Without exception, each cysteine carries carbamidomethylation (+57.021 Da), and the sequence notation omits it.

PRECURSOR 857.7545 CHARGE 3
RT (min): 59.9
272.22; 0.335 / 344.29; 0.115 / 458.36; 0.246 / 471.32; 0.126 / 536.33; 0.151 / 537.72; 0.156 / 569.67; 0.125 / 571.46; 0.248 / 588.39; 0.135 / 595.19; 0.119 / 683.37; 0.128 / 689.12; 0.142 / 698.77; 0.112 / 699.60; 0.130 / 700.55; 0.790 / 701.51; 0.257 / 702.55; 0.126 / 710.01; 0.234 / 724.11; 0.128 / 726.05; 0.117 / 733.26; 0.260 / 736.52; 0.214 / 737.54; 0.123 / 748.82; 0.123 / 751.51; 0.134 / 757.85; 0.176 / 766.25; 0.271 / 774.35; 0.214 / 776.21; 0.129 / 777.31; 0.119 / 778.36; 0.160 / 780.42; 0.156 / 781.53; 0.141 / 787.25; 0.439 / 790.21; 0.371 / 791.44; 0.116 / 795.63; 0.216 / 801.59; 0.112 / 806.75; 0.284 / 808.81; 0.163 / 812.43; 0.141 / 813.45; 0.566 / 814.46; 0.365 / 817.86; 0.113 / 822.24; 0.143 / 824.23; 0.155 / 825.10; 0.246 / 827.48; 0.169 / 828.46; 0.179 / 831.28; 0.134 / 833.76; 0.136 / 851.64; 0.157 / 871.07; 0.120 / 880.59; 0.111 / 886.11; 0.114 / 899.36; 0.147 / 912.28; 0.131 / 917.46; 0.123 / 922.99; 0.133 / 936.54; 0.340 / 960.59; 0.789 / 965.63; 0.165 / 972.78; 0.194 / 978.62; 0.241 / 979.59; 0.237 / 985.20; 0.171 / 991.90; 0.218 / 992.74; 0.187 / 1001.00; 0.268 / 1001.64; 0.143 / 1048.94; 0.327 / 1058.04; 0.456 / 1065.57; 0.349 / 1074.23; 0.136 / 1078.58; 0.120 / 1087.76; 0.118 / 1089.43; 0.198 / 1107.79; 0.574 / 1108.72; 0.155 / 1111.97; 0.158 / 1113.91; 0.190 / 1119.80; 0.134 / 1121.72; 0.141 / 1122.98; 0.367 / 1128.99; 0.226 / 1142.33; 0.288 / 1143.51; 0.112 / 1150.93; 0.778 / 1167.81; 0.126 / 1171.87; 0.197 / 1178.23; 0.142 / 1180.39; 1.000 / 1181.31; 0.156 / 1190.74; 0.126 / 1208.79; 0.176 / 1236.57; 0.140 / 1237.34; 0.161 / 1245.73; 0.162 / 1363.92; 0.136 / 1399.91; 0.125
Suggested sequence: VIDDEEYEKNKTFFIEIGEPR - high, 99%
Mods: none
Chemical formula: C116H175N27O39
Calculated monoisotopic mass: 2570.2540 Da
Error: -4.8 ppm
Backbone bonds with an ion: 12 of 20
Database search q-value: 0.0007
Observed mass: 2570.242 Da
Peak labels:
ion	m/z
y2+	272.22
y4+	458.36
y5+	571.46
y6+	700.55
y7+	813.45
y8+	960.59
y9+	1107.79
y10+	1208.79
y12++	726.05
y13++	790.21
y18++	1122.98
y19++	1180.39
y19+++	787.25
b9+	1121.72
b12++	733.26
b13++	806.75
b19++	1150.93
b6-H2O+ or y6-NH3+	683.37
b16++ or y16++	1001.00
y7+ isotope	814.46
y9+ isotope	1108.72

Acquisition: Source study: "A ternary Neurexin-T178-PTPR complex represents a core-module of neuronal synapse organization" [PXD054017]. The study's record names Mus musculus and Rattus norvegicus. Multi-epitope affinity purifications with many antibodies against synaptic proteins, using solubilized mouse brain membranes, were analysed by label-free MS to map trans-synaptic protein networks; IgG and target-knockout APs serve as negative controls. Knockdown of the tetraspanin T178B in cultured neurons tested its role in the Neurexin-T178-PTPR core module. Experimental condition: material: brain membrane fraction; genotype: HA-NLGN1 knock-in; treatment: affinity purification with anti-HA-NLGN1; method: Orbitrap Elite, CID top10. Digestion of the proteins employed trypsin. The method of fragmentation was CID. Low-resolution MS/MS; allow 0.5 m/z on fragment masses.